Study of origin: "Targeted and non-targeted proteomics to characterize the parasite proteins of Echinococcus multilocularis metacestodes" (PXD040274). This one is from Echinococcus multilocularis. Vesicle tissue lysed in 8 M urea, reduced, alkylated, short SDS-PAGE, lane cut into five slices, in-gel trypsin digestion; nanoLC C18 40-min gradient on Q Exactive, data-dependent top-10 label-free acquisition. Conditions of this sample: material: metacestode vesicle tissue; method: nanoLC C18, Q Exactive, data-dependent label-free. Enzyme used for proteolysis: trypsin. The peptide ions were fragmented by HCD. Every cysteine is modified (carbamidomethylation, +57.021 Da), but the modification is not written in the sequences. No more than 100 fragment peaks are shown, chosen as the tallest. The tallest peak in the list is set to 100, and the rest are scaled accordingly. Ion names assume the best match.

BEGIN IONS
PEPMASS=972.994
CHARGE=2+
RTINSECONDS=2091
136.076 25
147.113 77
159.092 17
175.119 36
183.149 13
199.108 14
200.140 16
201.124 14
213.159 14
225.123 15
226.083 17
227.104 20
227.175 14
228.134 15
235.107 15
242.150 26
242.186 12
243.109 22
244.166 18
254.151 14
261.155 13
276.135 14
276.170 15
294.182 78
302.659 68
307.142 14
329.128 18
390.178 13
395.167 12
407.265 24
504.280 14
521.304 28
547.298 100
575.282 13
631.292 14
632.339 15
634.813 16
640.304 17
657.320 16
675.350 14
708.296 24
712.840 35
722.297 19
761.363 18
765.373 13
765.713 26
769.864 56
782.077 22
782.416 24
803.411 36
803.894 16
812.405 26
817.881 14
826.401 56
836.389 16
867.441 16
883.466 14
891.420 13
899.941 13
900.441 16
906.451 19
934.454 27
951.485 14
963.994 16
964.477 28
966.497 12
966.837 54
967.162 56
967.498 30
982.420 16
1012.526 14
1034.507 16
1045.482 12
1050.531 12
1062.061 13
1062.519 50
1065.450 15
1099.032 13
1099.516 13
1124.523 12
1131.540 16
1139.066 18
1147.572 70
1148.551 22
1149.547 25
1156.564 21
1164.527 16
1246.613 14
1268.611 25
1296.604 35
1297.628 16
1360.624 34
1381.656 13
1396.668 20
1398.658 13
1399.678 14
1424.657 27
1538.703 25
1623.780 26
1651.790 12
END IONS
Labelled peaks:
* 147.113 = y1
* 200.140 = int. NL-CO
* 228.134 = int. NL
* 235.107 = int. SF
* 243.109 = int. QN
* 276.135 = int. FQ
* 276.170 = y2-H2O
* 294.182 = y2
* 390.178 = int. FQN
* 407.265 = y3
* 504.280 = y4-NH3
* 521.304 = y4
* 547.298 = b4
* 575.282 = b9++
* 632.339 = y5-NH3
* 640.304 = b10-NH3++
* 675.350 = b5
* 712.840 = b11++
* 761.363 = b12-NH3++
* 769.864 = b12++
* 803.411 = b6
* 817.881 = b13-NH3++
* 826.401 = b13++
* 883.466 = y7
* 891.420 = b14-NH3++
* 899.941 = b14++
* 900.441 = y14-NH3++
* 934.454 = b7
* 963.994 = precursor-H2O++
* 964.477 = precursor-NH3++
* 1045.482 = b8-NH3
* 1062.519 = b8
* 1131.540 = b9-H2O
* 1149.547 = b9
* 1268.611 = a10
* 1296.604 = b10
* 1381.656 = y11-NH3
* 1396.668 = a11
* 1398.658 = y11
* 1424.657 = b11
* 1538.703 = b12
* 1651.790 = b13
First choice: KRFDQQMQSFQNLFK
Probability correct: 99%
Modifications: none
Elemental formula: C87H133N25O24S
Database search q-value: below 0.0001
Protein's organism: Echinococcus multilocularis
Neutral mass: 1943.973 Da
Order not shown by the fragments: K1-D4